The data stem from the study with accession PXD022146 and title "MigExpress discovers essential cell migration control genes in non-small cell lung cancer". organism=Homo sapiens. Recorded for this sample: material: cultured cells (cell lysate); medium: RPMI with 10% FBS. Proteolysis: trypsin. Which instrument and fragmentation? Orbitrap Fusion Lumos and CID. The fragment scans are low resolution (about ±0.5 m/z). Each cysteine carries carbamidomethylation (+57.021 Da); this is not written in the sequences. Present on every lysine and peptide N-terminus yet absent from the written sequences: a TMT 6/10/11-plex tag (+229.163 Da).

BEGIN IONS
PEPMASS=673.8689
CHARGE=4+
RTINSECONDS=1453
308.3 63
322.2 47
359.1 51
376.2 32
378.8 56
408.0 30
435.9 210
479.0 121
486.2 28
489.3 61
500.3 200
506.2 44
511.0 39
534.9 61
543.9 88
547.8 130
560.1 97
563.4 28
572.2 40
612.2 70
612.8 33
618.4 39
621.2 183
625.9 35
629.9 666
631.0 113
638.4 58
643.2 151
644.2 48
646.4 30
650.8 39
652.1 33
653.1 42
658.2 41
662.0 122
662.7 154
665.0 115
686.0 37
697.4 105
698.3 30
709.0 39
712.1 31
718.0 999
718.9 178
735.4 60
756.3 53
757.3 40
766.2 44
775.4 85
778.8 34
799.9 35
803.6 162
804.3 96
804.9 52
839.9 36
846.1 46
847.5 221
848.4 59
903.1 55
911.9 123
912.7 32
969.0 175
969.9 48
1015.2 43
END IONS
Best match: EFHLNESGDPSSKSTEIK - 99%
Chemical formula: C109[13C]12H193N26[15N]3O39; Explained intensity: 57%; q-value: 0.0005; Source protein: Protein SET (SET, Q01105); Species: Homo sapiens; Precursor neutral mass: 2691.446 Da
Marked peaks: b1 359.1; y1 376.2; b5^2+ 435.9; y9^3+ 479.0; y2 489.3; b6^2+ 500.3; b2 506.2; b7^2+ 543.9; y3 618.4; b9-H2O^2+ or b9-NH3^2+ 621.2; b9^2+ or b13^3+ 629.9; b3 643.2; b3 M+1 644.2; y9^2+ 718.0; y10^2+ 775.4; y11^2+ 804.3; y12^2+ 847.5; y13^2+ 911.9; y14^2+ 969.0